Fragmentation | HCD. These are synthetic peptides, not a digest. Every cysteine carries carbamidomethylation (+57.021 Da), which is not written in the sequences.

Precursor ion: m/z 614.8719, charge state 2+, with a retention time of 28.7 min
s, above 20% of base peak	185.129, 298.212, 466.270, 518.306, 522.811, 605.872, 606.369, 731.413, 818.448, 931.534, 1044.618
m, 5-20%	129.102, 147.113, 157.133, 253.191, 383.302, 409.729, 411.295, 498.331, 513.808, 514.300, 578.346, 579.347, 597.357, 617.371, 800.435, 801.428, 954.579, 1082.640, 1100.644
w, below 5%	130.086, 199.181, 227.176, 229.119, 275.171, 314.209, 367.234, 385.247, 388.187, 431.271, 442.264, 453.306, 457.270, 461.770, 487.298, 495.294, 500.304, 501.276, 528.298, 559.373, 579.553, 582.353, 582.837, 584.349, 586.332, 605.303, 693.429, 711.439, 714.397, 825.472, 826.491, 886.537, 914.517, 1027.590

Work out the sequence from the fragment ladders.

The precursor ion (m/z 614.8719, charge 2+) has a neutral mass of 1227.729 Da.

y ions read from the C-terminal end; the starting point is water plus a proton (19.018):
y1 147.113: +128.095 = K
y2 275.171: +128.058 = Q
y3 431.271: +156.100 = R
y4 518.306: +87.035 = S
y5 617.371: +99.065 = V
y6 731.413: +114.042 = N
y7 818.448: +87.035 = S
y8 931.534: +113.086 = L/I
y9 1044.618: +113.084 = L/I
Taking the last y ion from MH+ leaves 184.12 = a gap consistent with A + L/I

The b series is read from the N-terminus and starts from a proton (1.007):
b2 185.129: +184.122 = a gap consistent with A + L/I
b3 298.212: +113.083 = L/I
b4 411.295: +113.083 = L/I
b5 498.331: +87.036 = S
b7 711.439: +213.108 = a gap consistent with G + R, or N + V
b9 954.579: +243.140 = a gap consistent with D + K, or R + S
b10 1082.640: +128.061 = Q
From the last b ion to the whole peptide (MH+ - H2O): 128.09 = K

Together the steps give [gap 184.122]LLSNVSRQK, with each open stretch written as its mass. I and L are not distinguished.

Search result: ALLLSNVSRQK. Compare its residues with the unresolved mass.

AL weighs 184.121, for the gap of 184.122.
Total: 1227.730 Da calculated, 1227.729 Da from the precursor.

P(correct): 99%
Peak labels: y1-H2O (129.10), y1-NH3 (130.09), y1 (147.11), a2 (157.13), b2 (185.13), int(LL-CO) (199.18), int(LL) (227.18), y2 (275.17), b3 (298.21), int(LLS) (314.21), a4 (383.30), y7++ (409.73), b4 (411.30), y3 (431.27), y8-H2O++ (457.27), y8++ (466.27), b5 (498.33), y4-NH3 (501.28), y9-H2O++ (513.81), y9-NH3++ (514.30), y4 (518.31), y9++ (522.81), y10++ (579.35), p-H2O++ (605.87), p-H2O++ isotope (606.37), y5 (617.37), b7-H2O (693.43), b7 (711.44), y6-NH3 (714.40), y6 (731.41), y7-H2O (800.44), y7-NH3 (801.43), y7 (818.45), y8-NH3 (914.52), y8 (931.53), b9 (954.58), y9-NH3 (1027.59), y9 (1044.62), b10 (1082.64)